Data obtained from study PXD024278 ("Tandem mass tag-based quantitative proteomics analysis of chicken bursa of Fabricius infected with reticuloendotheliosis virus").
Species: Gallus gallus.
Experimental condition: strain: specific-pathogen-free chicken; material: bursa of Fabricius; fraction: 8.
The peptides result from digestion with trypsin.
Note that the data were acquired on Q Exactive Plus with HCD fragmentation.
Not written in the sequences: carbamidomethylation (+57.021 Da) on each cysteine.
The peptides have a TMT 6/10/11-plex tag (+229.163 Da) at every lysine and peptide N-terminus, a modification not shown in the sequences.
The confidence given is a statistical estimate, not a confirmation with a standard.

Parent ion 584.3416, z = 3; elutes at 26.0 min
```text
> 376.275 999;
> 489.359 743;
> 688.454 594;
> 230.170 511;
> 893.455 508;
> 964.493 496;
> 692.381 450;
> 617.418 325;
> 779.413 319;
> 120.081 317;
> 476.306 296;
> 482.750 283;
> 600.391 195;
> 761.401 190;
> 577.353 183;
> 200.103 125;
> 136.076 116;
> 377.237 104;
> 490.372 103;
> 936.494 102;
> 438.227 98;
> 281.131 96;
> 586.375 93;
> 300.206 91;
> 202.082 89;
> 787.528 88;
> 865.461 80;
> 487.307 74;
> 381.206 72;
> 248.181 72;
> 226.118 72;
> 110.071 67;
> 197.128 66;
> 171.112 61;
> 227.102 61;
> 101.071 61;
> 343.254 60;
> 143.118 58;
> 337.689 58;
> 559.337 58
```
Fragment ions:
376.275  y1 +K
489.359  y2 +L
617.418  y3 +Q
688.454  y4 +A
787.528  y5 +V
377.237  b1 +F
476.306  b2 +V
577.353  b3 +T
692.381  b4 +D
779.413  b5 +S
893.455  b6 +N
964.493  b7 +A
600.391  y3-NH3
761.401  b5-H2O
865.461  a6
936.494  a7
143.118  internal-AV-CO
171.112  internal-AV
200.103  internal-AQ
202.082  internal-SN
101.071  Q immonium
120.081  F immonium
230.170  cleaved tag
Call: FVTDSNAVAQLK
Reliability: confident, 99%
Also possible: none found
PTMs: only the fixed ones
Precursor mass error: -0.1 ppm
Matched intensity: 82%
Bonds covered: 11 of 11
Taxon: Gallus gallus
Precursor neutral mass: 1750.003 Da
Order not fixed by the main ion series: none